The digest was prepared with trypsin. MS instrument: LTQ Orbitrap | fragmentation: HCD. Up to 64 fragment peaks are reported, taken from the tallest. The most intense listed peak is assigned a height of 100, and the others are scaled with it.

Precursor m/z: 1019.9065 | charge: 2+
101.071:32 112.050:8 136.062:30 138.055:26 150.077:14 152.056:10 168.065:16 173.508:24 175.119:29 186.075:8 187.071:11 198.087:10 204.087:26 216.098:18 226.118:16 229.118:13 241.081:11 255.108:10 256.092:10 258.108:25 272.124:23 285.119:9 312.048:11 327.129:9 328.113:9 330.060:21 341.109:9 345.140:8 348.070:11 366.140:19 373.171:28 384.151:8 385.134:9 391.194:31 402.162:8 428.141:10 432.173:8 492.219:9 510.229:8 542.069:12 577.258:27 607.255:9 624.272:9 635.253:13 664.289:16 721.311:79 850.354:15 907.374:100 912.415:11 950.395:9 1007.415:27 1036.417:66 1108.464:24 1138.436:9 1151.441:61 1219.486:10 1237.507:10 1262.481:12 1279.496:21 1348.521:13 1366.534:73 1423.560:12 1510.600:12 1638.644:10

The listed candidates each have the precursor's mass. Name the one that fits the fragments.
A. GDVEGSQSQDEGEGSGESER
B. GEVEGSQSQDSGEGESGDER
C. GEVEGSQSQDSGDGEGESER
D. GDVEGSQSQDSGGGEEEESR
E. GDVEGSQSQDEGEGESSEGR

A, peptide GDVEGSQSQDEGEGSGESER. Matched b and y ions: 13 for A, 2 for B, 4 for C, 8 for D and 11 for E.

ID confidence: high
Peaks accounted for: 101.071: Imm-Q; 175.119: y1; 187.071: int(EG); 198.087: int(SQ-H2O); 216.098: int(SQ); 229.118: int(VE); 272.124: b3; 373.171: int(VEGS); 391.194: y3; 402.162: int(EGSQ); 577.258: y5; 664.289: y6; 721.311: y7; 850.354: y8; 907.374: y9; 1036.417: y10; 1151.441: y11; 1262.481: y12-NH3; 1279.496: y12; 1348.521: y13-H2O; 1366.534: y13; 1638.644: y16